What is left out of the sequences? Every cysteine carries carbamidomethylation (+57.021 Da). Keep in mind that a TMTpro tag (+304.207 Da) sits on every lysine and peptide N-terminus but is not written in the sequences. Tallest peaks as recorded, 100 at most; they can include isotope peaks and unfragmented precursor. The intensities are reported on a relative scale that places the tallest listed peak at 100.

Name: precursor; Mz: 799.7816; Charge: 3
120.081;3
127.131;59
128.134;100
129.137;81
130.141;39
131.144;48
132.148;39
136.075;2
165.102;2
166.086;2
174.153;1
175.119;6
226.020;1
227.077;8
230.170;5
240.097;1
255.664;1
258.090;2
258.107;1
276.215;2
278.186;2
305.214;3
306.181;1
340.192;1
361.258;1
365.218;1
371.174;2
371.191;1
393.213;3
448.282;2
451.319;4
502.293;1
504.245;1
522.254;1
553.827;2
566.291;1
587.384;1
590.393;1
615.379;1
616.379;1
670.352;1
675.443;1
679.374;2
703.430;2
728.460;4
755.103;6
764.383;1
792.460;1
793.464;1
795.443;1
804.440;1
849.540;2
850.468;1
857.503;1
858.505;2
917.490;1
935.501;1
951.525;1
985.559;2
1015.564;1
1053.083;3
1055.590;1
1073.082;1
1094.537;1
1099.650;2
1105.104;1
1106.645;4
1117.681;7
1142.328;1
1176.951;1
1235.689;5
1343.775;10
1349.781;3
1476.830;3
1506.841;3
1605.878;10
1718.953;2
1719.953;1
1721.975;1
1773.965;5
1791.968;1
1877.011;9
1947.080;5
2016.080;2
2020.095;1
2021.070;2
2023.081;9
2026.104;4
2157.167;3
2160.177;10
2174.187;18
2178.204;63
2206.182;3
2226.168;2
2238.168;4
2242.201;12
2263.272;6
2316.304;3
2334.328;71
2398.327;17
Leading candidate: M(ox)NLIEQIEQEEIKR
Assignment confidence: 0.90
Competing matches: -
Modified residues: oxidation on M1
Molecular formula: C91[13C]14H179N23[15N]4O33S
Monoisotopic mass: 2396.3230 Da
Explained intensity: 54%
Bonds covered: 8 of 13
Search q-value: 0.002
Residues whose order the peaks leave open: M1-N2, Q6-I7, Q9-E10, E11-K13
Peak labels: 128.134 tag reporter | 129.137 tag reporter | 127.131 tag reporter | 131.144 tag reporter | 130.141 tag reporter | 132.148 tag reporter | 1605.878 y10 | 175.119 y1 | 1235.689 y7 | 728.460 b4-CH4SO | 1106.645 y6 | 305.214 cleaved tag | 1476.830 y9 | 2206.182 b13-NH3 | 553.827 y6 2+ | 1718.953 y11 | 985.559 b6-CH4SO | 849.540 y4 | 679.374 b3 | 502.293 b2-CH4SO | 857.503 b5-CH4SO | 590.393 y2-NH3 | 1719.953 y11 13C | 615.379 b3-CH4SO | 566.291 b2 | 792.460 b4

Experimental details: Protease used: trypsin. The mass spectrometer was Orbitrap Exploris 480. The software merged each recognised isotope cluster into one peak at charge 1.